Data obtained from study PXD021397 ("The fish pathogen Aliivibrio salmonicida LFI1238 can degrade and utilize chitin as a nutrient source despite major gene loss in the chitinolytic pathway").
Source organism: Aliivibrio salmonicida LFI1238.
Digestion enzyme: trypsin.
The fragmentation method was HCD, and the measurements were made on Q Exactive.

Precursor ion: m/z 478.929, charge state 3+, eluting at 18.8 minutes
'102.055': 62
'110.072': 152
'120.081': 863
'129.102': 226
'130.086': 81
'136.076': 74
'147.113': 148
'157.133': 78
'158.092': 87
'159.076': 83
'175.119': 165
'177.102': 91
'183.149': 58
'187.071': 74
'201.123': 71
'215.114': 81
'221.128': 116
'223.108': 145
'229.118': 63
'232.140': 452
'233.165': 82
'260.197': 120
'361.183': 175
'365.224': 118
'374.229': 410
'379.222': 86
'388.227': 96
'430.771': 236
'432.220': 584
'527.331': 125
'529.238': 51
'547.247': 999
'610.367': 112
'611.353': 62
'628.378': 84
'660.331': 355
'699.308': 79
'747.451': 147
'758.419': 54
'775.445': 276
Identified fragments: 175.12 -> y1, 232.14 -> y2, 361.18 -> y3, 432.22 -> y4, 547.25 -> y5, 660.33 -> y6, 527.33 -> b4, 628.38 -> b5, 775.45 -> b6, 388.23 -> b6^2, 158.09 -> y1-NH3, 215.11 -> y2-NH3, 529.24 -> y5-H2O, 610.37 -> b5-H2O, 611.35 -> b5-NH3, 758.42 -> b6-NH3, 379.22 -> b6-H2O^2, 747.45 -> a6, 159.08 -> int(DA-CO), 187.07 -> int(DA), 201.12 -> int(LD-CO), 229.12 -> int(LD), 102.06 -> E immonium, 120.08 -> F immonium
ID: KRLETFLDAEGR (prob. 99%)
PTMs: none | Elemental formula: C62H103N19O20 | Backbone bonds with an ion: 8 of 11 | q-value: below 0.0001 | From protein: Acetyl-coenzyme A carboxylase carboxyl transferase subunit beta (accD, B6EIW7) | Location: 61-72 | Species: Aliivibrio salmonicida | Residues the ladder does not order: K1-E4